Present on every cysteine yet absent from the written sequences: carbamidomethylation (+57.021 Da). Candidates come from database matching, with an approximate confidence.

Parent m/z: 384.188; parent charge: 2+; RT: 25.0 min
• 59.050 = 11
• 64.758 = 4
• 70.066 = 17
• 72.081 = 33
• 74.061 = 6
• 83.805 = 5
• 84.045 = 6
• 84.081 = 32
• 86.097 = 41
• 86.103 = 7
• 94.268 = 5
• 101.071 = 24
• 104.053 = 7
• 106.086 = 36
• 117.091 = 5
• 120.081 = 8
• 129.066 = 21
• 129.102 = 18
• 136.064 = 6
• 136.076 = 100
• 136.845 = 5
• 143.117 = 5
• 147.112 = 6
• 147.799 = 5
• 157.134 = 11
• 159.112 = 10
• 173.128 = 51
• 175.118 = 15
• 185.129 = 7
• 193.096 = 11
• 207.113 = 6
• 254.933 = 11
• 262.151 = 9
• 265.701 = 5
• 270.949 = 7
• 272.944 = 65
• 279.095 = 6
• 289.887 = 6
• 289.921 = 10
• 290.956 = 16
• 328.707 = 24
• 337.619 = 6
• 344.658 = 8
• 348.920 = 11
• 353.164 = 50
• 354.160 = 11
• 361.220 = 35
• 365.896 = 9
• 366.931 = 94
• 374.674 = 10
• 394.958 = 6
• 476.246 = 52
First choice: AGYDVSR (very strong)
Matched intensity: 30%
Backbone bonds with an ion: 5 of 6
Protein match: Arginine--tRNA ligase (argS, A0ABN3ZG68)
Protein's organism: Bacillus atrophaeus
Stretches of unproven order: A1-G2
Peaks accounted for:
* 175.118 = y1+
* 262.151 = y2+
* 361.220 = y3+
* 476.246 = y4+
* 129.066 = b2+
* 101.071 = a2+
* 72.081 = immonium V
* 136.076 = immonium Y

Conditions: The sample analysed here came from Bacillus atrophaeus ATCC 9372. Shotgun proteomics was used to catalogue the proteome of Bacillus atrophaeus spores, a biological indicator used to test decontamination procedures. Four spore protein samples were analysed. The sample: strain: ATCC 9372; material: spores; extract: SDS-PAGE single band, trypsin digest. Proteolysis: trypsin. Acquisition was done on Q Exactive HF.